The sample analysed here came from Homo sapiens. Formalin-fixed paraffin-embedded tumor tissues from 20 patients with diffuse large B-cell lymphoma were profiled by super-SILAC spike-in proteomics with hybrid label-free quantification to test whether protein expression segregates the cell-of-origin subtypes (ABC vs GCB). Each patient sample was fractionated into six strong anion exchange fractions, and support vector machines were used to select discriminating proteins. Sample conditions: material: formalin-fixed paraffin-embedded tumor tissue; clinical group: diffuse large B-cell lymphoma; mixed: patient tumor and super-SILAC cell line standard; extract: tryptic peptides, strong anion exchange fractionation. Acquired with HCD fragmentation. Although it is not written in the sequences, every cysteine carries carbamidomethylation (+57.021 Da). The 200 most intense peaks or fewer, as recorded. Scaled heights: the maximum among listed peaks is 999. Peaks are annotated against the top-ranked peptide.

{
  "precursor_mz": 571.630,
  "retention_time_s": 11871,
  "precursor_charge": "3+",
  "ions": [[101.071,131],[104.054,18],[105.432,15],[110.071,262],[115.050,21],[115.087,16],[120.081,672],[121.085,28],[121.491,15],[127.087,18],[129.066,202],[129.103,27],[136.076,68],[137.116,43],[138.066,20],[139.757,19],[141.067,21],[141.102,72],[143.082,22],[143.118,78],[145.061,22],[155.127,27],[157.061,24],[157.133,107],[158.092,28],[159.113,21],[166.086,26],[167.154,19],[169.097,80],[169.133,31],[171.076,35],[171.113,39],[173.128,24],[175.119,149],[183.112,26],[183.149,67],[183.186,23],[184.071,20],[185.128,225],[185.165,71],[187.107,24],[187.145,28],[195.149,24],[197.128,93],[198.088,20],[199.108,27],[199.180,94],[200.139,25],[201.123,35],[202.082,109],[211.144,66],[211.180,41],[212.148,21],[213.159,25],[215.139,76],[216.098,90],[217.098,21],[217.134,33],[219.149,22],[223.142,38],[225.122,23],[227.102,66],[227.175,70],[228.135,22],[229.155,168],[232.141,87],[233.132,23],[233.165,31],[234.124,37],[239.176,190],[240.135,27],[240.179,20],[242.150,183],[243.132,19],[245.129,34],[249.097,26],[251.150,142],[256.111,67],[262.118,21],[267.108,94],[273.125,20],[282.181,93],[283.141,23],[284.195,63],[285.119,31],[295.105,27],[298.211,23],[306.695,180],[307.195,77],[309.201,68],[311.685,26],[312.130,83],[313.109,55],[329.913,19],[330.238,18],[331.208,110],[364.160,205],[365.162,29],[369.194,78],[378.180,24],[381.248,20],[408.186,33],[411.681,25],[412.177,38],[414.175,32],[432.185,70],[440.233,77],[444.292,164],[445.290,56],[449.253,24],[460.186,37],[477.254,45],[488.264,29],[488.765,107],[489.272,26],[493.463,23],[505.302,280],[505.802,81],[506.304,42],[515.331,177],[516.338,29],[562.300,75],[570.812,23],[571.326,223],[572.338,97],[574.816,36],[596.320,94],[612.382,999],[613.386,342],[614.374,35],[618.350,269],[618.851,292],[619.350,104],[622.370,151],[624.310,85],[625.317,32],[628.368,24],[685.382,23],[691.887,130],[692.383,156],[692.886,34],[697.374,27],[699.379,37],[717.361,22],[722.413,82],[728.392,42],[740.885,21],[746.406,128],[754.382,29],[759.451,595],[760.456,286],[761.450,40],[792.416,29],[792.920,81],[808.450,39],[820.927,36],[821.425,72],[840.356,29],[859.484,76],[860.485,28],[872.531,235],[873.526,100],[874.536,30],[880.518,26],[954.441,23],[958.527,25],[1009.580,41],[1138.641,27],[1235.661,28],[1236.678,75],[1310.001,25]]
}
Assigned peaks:
a2	101.071
imm H	110.071
imm F	120.081
imm F iso1	121.085
b2	129.066
int PA-CO	141.102
int GS	145.061
int AL-CO	157.133
y1-NH3	158.092
int PA	169.097
y1	175.119
int AL	185.128
int LV-CO	185.165
b3-H2O	198.088
int PE-CO	199.108
int LV	213.159
b3	216.098
int FP-CO	217.134
int PE	227.102
y2	232.141
int FP	245.129
int EH-H2O	249.097
int HI	251.150
int EH	267.108
int PAL	282.181
int ALV	284.195
y6 2+	306.695
y6 2+ iso1	307.195
b4-H2O	313.109
y3	331.208
int PEH	364.160
int PEH iso1	365.162
int PALV	381.248
b8-H2O 2+	412.177
y4	444.292
b5-H2O	460.186
y9 2+	505.302
y9 2+ iso1	505.802
y9 2+ iso2	506.304
y5	515.331
y5 iso1	516.338
y6	612.382
y6 iso1	613.386
y11 2+	618.350
y11 2+ iso1	618.851
y11 2+ iso2	619.350
int PEHIF	624.310
int PEHIF iso1	625.317
y12 2+	691.887
y12 2+ iso1	692.383
y12 2+ iso2	692.886
y13-NH3 2+	740.885
y7	759.451
y7 iso1	760.456
y14 2+	792.920
y15 2+	821.425
y8	872.531
b9	954.441
y9	1009.580
y10	1138.641
First choice: AGSN[Deamidated]FPEHIFPALVGR
Assignment confidence: 95%
Next best: none
PTMs: deamidation on N4 | Elemental formula: C79H117N21O22 | Theoretical neutral mass: 1711.8682 Da | Share of listed intensity explained: 62% | Backbone bonds with an ion: 15 of 15 | Protein: Actin-related protein 2 (ACTR2, P61160) | Residues: 23-38 | Taxon: Homo sapiens | Order not shown by the fragments: none